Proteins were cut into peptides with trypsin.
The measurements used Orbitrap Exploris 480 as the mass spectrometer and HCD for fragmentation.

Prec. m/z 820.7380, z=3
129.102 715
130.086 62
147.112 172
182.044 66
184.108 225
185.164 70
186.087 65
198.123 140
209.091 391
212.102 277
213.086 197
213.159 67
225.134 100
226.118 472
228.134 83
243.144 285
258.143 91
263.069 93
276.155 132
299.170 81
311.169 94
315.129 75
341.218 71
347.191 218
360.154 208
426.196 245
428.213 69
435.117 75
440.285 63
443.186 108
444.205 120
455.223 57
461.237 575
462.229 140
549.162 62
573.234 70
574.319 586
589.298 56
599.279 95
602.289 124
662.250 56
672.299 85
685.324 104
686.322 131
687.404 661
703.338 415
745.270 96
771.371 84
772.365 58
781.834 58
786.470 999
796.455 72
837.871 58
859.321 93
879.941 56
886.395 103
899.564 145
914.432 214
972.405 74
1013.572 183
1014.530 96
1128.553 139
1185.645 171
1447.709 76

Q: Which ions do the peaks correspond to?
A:
147.112 y1
276.155 y2
347.191 y3
461.237 y4
574.319 y5
687.404 y6
786.470 y7
1185.645 y11
1447.709 y13
243.144 b2
455.223 b4
602.289 b5
703.338 b6
914.432 b8
837.871 b15++
129.102 y1-H2O
130.086 y1-NH3
258.143 y2-H2O
444.205 y4-NH3
225.134 b2-H2O
226.118 b2-NH3
685.324 b6-H2O
184.108 int PN-CO
185.164 int IV-CO
186.087 int NA
212.102 int PN
213.086 int PD
213.159 int IV
228.134 int NI
263.069 int DM[Oxidation]
299.170 int INA
311.169 int PNV
315.129 int NAE
341.218 int IIN
360.154 int PDF
426.196 int PNVD
428.213 int INAE
435.117 int DM[Oxidation]GD
440.285 int NIVI
573.234 int PNVDM[Oxidation]
672.299 int PDFTPN

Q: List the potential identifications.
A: NKPDFTPNVDM[Oxidation]GDNIVIINAEK
Confidence: 99%
Close rivals: none found

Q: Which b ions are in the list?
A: b2, b4, b5, b6, b8 and b15.

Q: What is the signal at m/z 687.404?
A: m/z 687.404 is identified as y6, representing the last 6 residues (IINAEK), charge 1+.